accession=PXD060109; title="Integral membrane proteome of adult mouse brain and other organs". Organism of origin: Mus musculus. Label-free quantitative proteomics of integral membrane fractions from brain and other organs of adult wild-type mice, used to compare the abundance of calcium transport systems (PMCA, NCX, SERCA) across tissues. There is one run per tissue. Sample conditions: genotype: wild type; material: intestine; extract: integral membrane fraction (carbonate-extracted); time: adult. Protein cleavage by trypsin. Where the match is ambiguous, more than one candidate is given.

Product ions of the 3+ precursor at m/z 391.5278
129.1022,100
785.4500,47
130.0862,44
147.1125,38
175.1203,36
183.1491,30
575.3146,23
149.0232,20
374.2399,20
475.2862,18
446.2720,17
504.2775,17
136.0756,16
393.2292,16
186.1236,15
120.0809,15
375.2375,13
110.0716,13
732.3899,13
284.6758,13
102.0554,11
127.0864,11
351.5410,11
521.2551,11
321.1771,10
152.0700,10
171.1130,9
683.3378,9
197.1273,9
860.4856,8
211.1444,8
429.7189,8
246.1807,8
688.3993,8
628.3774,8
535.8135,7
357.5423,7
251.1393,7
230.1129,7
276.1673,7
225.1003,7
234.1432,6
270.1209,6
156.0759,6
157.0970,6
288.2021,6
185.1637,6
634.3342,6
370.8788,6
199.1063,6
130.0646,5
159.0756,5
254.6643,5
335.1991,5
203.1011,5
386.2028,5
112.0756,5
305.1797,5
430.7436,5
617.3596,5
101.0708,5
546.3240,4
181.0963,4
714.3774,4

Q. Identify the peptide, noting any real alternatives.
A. QWSHISESAK - confident, 99%

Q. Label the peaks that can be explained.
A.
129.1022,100 y1-H2O
785.4500,47 unassigned
130.0862,44 y1-NH3
147.1125,38 y1
175.1203,36 unassigned
183.1491,30 unassigned
575.3146,23 unassigned
149.0232,20 unassigned
374.2399,20 unassigned
475.2862,18 unassigned
446.2720,17 unassigned
504.2775,17 unassigned
136.0756,16 unassigned
393.2292,16 unassigned
186.1236,15 unassigned
120.0809,15 unassigned
375.2375,13 unassigned
110.0716,13 immonium H
732.3899,13 unassigned
284.6758,13 unassigned
102.0554,11 immonium E
127.0864,11 unassigned
351.5410,11 unassigned
521.2551,11 y5
321.1771,10 unassigned
152.0700,10 unassigned
171.1130,9 unassigned
683.3378,9 unassigned
197.1273,9 unassigned
860.4856,8 unassigned
211.1444,8 unassigned
429.7189,8 y8(2+)
246.1807,8 unassigned
688.3993,8 unassigned
628.3774,8 unassigned
535.8135,7 unassigned
357.5423,7 unassigned
251.1393,7 unassigned
230.1129,7 unassigned
276.1673,7 unassigned
225.1003,7 unassigned
234.1432,6 unassigned
270.1209,6 b4(2+)
156.0759,6 unassigned
157.0970,6 unassigned
288.2021,6 unassigned
185.1637,6 unassigned
634.3342,6 y6
370.8788,6 unassigned
199.1063,6 unassigned
130.0646,5 unassigned
159.0756,5 unassigned
254.6643,5 unassigned
335.1991,5 unassigned
203.1011,5 unassigned
386.2028,5 y7(2+)
112.0756,5 unassigned
305.1797,5 y3
430.7436,5 unassigned
617.3596,5 unassigned
101.0708,5 a1
546.3240,4 unassigned
181.0963,4 unassigned
714.3774,4 unassigned
Probably co-isolated: TPIKDAATGAVK, 3+, precursor 391.23. Ions: b2 199.1063, y2 246.1807, y4 374.2399, y5 475.2862, y6 546.3240, y7 617.3596, y8 732.3899, y9 860.4856